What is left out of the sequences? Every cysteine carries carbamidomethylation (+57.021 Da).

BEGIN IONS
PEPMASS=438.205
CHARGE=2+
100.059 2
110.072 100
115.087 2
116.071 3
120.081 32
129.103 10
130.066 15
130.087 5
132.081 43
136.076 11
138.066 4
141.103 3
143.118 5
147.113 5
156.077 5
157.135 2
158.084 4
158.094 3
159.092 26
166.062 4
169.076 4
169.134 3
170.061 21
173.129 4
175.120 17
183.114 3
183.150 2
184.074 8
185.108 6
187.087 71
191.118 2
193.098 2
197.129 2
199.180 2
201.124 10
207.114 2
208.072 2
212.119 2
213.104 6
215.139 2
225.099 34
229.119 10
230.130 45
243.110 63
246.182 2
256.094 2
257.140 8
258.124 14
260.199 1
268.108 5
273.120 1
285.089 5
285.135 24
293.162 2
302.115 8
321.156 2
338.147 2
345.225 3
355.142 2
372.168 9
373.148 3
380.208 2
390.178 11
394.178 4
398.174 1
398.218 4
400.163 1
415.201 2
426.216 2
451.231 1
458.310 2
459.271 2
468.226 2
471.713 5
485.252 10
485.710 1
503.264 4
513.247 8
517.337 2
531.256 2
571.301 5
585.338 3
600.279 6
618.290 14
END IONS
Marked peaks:
243.110 → y2
390.178 → y3
503.264 → y4
618.290 → y5
258.124 → b2
373.148 → b3
225.099 → y2-H2O
372.168 → y3-H2O
485.252 → y4-H2O
600.279 → y5-H2O
355.142 → b3-H2O
468.226 → b4-H2O
230.130 → a2
201.124 → internal DL-CO
229.119 → internal DL
257.140 → internal FH-CO
285.135 → internal FH
302.115 → internal WD
398.218 → internal LFH
415.201 → internal WDL
513.247 → internal DLFH
110.072 → immonium H
120.081 → immonium F
159.092 → immonium W
Assignment: AWDLFHS (95%)
Theoretical neutral mass: 874.3974 Da
Intensity explained: 57%
Bonds covered: 4 of 6
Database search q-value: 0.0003
Source protein: Uncharacterized protein (NCU00420, U9WH02)
Position in protein: 516-522
Neutral mass: 874.395 Da
Order not shown by the fragments: A1-W2, H6-S7

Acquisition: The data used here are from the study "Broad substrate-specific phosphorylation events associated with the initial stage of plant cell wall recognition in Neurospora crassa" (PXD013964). Sample from Neurospora crassa. The sample: strain: FGSC 2489; genotype: wild type; medium: Vogel's salts, pre-grown on 2% sucrose; treatment: D-xylose; dose: 2 mM; time: 2 minute. The digest was prepared with trypsin. Instrument = Q Exactive.